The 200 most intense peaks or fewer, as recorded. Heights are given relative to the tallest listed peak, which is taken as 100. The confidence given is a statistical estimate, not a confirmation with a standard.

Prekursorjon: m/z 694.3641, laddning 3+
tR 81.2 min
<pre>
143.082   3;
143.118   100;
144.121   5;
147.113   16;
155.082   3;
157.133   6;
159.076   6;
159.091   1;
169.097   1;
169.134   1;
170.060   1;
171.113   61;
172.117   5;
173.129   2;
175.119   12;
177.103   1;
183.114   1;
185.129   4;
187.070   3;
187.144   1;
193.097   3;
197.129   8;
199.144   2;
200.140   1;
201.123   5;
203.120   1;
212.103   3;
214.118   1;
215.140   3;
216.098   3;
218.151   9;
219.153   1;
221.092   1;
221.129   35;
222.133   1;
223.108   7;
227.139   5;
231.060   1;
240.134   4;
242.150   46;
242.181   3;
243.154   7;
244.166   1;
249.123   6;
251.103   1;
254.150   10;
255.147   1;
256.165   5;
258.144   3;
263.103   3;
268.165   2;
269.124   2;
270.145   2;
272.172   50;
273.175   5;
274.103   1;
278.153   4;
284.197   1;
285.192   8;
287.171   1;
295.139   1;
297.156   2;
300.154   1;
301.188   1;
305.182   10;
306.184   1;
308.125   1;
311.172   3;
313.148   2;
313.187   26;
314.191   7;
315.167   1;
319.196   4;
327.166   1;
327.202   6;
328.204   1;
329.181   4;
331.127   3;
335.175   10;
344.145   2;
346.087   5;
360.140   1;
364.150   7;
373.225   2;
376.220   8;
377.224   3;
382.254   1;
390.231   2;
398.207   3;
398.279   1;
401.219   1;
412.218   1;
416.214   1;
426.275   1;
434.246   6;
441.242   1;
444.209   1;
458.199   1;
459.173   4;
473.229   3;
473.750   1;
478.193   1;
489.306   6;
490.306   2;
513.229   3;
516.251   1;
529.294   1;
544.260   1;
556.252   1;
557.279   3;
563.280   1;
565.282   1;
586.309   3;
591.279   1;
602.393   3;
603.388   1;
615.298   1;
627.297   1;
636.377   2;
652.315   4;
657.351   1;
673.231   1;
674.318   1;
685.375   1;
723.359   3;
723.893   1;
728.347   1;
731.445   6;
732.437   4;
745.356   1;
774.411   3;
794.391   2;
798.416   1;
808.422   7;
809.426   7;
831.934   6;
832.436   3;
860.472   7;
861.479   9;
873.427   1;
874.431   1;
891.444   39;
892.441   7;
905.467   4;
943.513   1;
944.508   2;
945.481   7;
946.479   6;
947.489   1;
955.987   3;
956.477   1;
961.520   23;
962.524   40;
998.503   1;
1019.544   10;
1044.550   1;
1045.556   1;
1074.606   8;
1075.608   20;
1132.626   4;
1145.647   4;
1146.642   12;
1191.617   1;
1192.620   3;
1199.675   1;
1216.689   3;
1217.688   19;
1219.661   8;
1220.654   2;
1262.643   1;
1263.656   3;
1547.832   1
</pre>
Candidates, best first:
1. GITFDTGGLSLKPAASMVGMK: almost certain, 99%
Modifications: none
Elemental formula: C91H153N23O28S2
Error: +0.4 ppm
Residues whose order the peaks leave open: G1-I2, G7-L9
Fragment assignments:
y1: 147.11
y2: 278.15
y3: 335.18
y4: 434.25
y5: 565.28
y6: 652.32
y7: 723.36
y8: 794.39
y9: 891.44
y10: 1019.54
y11: 1132.63
y12: 1219.66
y15²⁺: 723.89
y16: 1547.83
y16²⁺: 774.41
y17²⁺: 831.93
y18²⁺: 905.47
y19²⁺: 955.99
b2: 171.11
y9-H2O: 873.43
b3-H2O: 254.15
b4-H2O: 401.22
b5-H2O: 516.25
b7-H2O: 674.32
b11-H2O: 1044.55
a2: 143.12
a3: 244.17
internal TGG: 216.10
internal PAA: 240.13
internal GLS: 258.14
internal DTG: 274.10
internal GGLS: 315.17
internal PAAS: 327.17
internal TGGL: 329.18
internal DTGG: 331.13
internal TFD: 364.15
internal SLKP: 426.28
internal PAASMV: 557.28
a2 M+1: 144.12
b2 M+1: 172.12
y17²⁺ M+1: 832.44
y9-H2O M+1: 874.43
y9 M+1: 892.44
b11-H2O M+1: 1045.56
y12 M+1: 1220.65

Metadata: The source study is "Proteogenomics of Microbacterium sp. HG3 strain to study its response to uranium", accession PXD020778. The analysed material came from Microbacterium sp. Sample details: strain: HG3. Protease used: trypsin. These spectra were measured on Q Exactive HF.